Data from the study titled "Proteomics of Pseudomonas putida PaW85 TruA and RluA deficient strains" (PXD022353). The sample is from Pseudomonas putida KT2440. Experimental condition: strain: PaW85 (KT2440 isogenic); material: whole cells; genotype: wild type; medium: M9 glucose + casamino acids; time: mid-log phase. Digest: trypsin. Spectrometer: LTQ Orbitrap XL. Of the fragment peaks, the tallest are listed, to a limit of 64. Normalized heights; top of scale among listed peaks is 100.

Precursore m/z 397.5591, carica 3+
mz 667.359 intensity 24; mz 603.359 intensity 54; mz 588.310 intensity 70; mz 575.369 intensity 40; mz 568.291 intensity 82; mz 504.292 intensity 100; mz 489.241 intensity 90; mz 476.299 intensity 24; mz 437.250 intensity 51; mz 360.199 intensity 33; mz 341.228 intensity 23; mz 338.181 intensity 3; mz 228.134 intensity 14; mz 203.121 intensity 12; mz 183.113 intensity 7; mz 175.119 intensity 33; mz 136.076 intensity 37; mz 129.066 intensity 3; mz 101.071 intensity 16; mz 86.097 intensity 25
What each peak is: 86.097 -> imm(L/I) | 136.076 -> imm(Y) | 175.119 -> y_1 | 341.228 -> b_3 | 360.199 -> y_3 | 476.299 -> a_4 | 489.241 -> y_4 | 504.292 -> b_4 | 575.369 -> a_5 | 588.310 -> y_5 | 603.359 -> b_5
Match: RIAYVVENAR
Confidence in the match: almost certain
Chemical formula: C52H87N17O15
Mass error: -1.1 ppm
Matched intensity: 71%
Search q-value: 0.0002
Neutral mass: 1189.655 Da
Further peaks fit a co-eluting peptide: GAVMVYR [z=2] - 129.066 -> b_2 | 228.134 -> b_3 | 338.181 -> y_2 | 437.250 -> y_3 | 568.291 -> y_4 | 667.359 -> y_5